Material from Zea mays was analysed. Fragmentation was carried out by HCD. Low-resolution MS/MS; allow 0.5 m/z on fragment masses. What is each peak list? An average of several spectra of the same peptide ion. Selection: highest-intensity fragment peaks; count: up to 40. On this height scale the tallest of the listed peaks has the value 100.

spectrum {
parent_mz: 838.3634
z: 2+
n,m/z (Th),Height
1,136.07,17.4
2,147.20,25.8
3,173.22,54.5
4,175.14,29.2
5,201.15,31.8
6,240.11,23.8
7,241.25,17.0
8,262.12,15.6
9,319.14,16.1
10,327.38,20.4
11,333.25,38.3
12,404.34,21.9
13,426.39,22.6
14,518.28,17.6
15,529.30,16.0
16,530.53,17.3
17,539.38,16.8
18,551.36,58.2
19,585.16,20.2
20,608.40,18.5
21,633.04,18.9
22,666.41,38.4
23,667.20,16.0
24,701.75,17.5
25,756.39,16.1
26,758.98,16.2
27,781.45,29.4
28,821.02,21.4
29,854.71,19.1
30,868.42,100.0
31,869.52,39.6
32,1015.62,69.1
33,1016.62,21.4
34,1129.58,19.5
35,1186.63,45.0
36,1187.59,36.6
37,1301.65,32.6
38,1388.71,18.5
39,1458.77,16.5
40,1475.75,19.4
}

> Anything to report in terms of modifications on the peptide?
The answer is no.

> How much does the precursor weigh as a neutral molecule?
(m/z − 1.00728) × 2 = 1674.712 Da.

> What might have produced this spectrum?
SLSSDGNFSDDFAASR 99%

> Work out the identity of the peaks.
y1 +R 175.14
y2 +S 262.12
y3 +A 333.25
y4 +A 404.34
y5 +F 551.36
y6 +D 666.41
y7 +D 781.45
y8 +S 868.42
y9 +F 1015.62
y10 +N 1129.58
y11 +G 1186.63
y12 +D 1301.65
y13 +S 1388.71
y14 +S 1475.75
b2 +SL 201.15
b6-H2O 529.30
a2 173.22
y8 isotope 869.52
y9 isotope 1016.62
y11 isotope 1187.59

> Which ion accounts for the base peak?
At m/z 868.42 the ion is y8, which denotes the last 8 residues (SDDFAASR), charge 1+.

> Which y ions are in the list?
y1, y2, y3, y4, y5, y6, y7, y8, y9, y10, y11, y12, y13 and y14.